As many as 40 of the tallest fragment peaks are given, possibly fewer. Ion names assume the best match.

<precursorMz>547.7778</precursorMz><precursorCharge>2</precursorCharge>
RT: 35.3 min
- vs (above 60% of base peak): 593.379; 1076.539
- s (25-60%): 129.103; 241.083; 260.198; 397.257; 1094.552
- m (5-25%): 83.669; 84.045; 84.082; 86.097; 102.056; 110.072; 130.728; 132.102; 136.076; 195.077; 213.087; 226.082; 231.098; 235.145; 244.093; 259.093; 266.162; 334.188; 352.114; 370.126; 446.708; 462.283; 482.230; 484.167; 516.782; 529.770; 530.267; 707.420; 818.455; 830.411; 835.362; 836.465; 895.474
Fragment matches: 132.102 y1 +I; 260.198 y2 +K; 397.257 y3 +H; 593.379 y5 +PV; 707.420 y6 +N; 836.465 y7 +E; 259.093 b2 +EE; 835.362 b7; 482.230 b8(2+) +K; 818.455 y7-H2O; 241.083 b2-H2O; 370.126 b3-H2O; 484.167 b4-H2O; 102.056 a1; 231.098 a2; 1094.552 p; 226.082 int(EN-H2O); 244.093 int(EN); 266.162 int(HK); 334.188 int(PVH); 462.283 int(PVHK); 84.045 immonium E-H2O; 84.082 immonium K-NH3; 86.097 immonium L/I; 110.072 immonium H
Proposed peptide: EEENPVHKI
Posterior probability: 99%
Close rivals: -
Mods: none | Formula: C47H75N13O17 | Mass error: +0.6 ppm | Matched intensity: 66% | Cleavages seen: 6 of 8 | Source protein: WD repeat-containing protein 70 (WDR70, Q9NW82) | Taxon: Homo sapiens | Measured neutral mass: 1093.541 Da

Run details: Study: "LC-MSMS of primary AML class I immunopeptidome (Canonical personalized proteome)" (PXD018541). The analysed material came from Homo sapiens. These are peptides measured without any protease digest. Note that the instrument was Q Exactive HF.